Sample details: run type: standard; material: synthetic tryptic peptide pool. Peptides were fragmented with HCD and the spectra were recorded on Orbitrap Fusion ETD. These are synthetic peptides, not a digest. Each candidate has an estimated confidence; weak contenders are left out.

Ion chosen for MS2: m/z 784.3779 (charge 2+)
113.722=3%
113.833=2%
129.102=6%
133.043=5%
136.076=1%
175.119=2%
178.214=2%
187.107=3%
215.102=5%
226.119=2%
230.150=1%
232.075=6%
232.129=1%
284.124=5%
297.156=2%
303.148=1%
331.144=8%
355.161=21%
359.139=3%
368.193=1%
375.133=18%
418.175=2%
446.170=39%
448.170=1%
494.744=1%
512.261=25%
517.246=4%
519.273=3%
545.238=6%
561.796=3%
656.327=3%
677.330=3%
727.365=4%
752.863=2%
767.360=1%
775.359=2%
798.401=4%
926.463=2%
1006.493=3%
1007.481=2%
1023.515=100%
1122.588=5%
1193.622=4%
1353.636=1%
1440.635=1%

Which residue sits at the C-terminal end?
Arginine (R).

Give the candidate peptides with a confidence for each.
DVC(cam)AVPQAAHC(cam)LAR
How sure: confident
Lower-ranked matches: none

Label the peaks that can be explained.
imm C(cam): 133.043
y1: 175.119
a2: 187.107
b2: 215.102
PQ internal: 226.119
C(cam)A internal: 232.075
PQA internal: 297.156
VC(cam)A internal: 331.144
PQAA internal: 368.193
b3: 375.133
a4: 418.175
b4: 446.170
y9^2+: 512.261
a5: 517.246
y4: 519.273
b5: 545.238
y10^2+: 561.796
y5: 656.327
y12^2+: 677.330
y6: 727.365
y7: 798.401
y8: 926.463
y9-NH3: 1006.493
y9-NH3 iso1: 1007.481
y9: 1023.515
y10: 1122.588
y11: 1193.622

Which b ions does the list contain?
b2, b3, b4 and b5.